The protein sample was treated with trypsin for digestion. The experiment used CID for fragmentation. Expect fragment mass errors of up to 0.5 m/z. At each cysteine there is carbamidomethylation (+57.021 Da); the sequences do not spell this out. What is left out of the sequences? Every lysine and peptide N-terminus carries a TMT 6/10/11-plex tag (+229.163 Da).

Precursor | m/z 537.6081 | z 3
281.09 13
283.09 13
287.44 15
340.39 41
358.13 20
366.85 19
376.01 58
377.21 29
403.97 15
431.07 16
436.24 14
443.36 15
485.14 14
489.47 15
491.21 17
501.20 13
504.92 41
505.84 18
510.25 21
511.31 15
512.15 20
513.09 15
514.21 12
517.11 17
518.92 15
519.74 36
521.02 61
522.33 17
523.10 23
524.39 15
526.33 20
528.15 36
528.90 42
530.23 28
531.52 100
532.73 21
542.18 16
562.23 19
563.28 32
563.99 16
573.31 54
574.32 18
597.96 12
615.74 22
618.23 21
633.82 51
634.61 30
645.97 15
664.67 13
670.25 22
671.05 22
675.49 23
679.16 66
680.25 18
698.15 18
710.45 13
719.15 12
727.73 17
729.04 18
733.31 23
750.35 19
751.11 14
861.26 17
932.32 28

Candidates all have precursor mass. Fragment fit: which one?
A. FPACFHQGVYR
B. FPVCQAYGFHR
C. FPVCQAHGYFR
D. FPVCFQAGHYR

C: FPVCQAHGYFR. b and y ions matched: 3 for A, 12 for B, 15 for C and 7 for D.

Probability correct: 0.99
Assignments: y(5)^2+ (340.39), y(6)^2+ (376.01), y(3) (485.14), y(8)^2+ (519.74), parent-H2O^3+ (531.52), y(4) (542.18), b(8)^2+ (563.99), b(3) (573.31), b(3) 13C (574.32), y(10)^2+ (618.23), y(5) (679.16), y(5) 13C (680.25), b(4) (733.31), y(6) (750.35)